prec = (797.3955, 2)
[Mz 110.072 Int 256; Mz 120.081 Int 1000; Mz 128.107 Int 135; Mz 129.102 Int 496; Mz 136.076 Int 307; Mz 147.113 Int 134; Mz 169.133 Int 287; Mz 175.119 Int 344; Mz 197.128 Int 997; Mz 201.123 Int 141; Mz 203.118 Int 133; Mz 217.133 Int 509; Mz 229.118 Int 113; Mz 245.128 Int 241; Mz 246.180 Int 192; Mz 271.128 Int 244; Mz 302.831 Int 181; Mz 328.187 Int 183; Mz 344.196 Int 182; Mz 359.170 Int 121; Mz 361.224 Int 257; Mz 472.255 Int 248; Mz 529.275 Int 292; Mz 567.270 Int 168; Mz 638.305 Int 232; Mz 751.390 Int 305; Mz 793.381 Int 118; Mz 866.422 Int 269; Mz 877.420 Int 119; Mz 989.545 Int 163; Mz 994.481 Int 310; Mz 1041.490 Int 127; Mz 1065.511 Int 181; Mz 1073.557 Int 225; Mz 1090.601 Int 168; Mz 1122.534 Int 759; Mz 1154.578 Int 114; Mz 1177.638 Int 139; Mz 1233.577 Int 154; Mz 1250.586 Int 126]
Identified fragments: [(175.119, "y1"), (567.270, "y4"), (638.305, "y5"), (751.390, "y6"), (866.422, "y7"), (994.481, "y8"), (1065.511, "y9"), (1122.534, "y10"), (1250.586, "y11"), (197.128, "b2"), (344.196, "b3"), (472.255, "b4"), (529.275, "b5"), (1233.577, "y11-NH3"), (169.133, "a2"), (201.123, "DL-CO internal"), (229.118, "DL internal"), (120.081, "Imm-F")]
Proposed peptide: [Delta:H(2)C(2)]-LGFQGAQDLANMFR
Assignment confidence: 90%
Alternative assignments: -
Theoretical neutral mass: 1592.7769 Da | Mass error: -0.3 ppm | Cleavages seen: 10 of 13 | Source protein: NmrA-like family domain-containing protein 1 (Nmral1, Q8K2T1) | Position in protein: 259-272 | Measured neutral mass: 1592.776 Da

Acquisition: Biological source: Mus musculus. Recorded for this sample: strain: C57BL/6; material: jejunum enterocytes. The peptides result from digestion with trypsin. Precursor fragmentation: HCD.